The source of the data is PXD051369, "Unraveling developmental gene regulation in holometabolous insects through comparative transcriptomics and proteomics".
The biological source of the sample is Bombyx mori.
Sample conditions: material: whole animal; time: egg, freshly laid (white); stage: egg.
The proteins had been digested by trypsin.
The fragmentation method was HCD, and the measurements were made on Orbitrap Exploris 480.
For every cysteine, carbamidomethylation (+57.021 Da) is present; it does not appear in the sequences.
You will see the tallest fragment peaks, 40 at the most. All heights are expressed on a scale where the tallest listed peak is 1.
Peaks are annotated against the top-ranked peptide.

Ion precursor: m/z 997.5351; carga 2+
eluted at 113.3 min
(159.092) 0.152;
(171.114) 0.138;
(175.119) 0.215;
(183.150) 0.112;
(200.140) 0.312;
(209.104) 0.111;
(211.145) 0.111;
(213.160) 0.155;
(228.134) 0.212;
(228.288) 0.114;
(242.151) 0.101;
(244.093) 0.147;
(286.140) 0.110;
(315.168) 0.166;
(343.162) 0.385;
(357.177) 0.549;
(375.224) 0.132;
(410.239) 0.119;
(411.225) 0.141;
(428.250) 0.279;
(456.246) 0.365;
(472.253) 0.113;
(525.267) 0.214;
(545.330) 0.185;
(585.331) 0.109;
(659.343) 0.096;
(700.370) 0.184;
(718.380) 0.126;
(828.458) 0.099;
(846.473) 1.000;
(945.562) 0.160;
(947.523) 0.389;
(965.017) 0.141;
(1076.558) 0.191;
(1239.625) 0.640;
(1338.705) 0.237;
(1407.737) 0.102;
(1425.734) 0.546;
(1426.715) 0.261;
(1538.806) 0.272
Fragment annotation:
mz,ion
375.224,y3+ +LDK
545.330,y5+ +GL
846.473,y8+ +PGF
947.523,y9+ +T
1076.558,y10+ +E
1239.625,y11+ +Y
1338.705,y12+ +V
1425.734,y13+ +S
1538.806,y14+ +L
171.114,b2+ +IG
242.151,b3+ +A
357.177,b4+ +D
456.246,b5+ +V
828.458,y8-H2O+
428.250,a5+
213.160,internal VL
244.093,internal GAD
286.140,internal ADV
343.162,internal GADV
472.253,internal PGFGL
Top candidate: IGADVLSVYETPGFGLLDK
Match probability: 90%
Molecular formula: C92H144N20O29
Explained intensity: 66%
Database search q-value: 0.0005
Protein's organism: Bombyx mori
Measured neutral mass: 1993.056 Da
Residues the ladder does not order: I1-G2, P12-F14, G15-L16, L17-K19